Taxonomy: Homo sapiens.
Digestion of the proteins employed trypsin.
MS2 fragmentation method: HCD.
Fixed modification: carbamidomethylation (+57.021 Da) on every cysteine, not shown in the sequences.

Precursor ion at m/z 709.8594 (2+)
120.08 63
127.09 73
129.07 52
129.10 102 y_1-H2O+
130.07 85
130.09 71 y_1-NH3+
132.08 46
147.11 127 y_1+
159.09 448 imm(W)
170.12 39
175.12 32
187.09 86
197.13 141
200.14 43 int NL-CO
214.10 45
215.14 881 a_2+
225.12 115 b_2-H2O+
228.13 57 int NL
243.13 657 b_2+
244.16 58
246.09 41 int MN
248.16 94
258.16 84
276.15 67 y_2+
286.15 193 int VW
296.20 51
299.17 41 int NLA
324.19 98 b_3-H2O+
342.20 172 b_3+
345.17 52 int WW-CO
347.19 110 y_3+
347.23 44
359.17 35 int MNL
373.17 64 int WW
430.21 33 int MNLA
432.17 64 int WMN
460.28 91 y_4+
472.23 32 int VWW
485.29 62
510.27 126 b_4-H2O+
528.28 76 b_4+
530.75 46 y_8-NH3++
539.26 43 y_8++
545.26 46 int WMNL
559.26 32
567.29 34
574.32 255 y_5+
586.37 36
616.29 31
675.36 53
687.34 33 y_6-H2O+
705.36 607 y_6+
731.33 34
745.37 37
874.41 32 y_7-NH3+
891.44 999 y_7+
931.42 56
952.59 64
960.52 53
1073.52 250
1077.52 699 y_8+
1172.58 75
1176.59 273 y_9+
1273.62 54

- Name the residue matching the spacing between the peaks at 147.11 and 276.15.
  The residue matching the gap of 129.04 is glutamate (E), residue mass 129.04.

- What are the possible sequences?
  EIVWWMNLAEK (99%)

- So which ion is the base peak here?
  The m/z 891.44 peak is y_7+, meaning the last 7 residues (WMNLAEK), charge 1+.

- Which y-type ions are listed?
  y1, y2, y3, y4, y5, y6, y7, y8 and y9.

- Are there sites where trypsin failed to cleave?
  There are none.

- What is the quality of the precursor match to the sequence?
  Computed m/z 709.8605, giving -1.5 ppm error.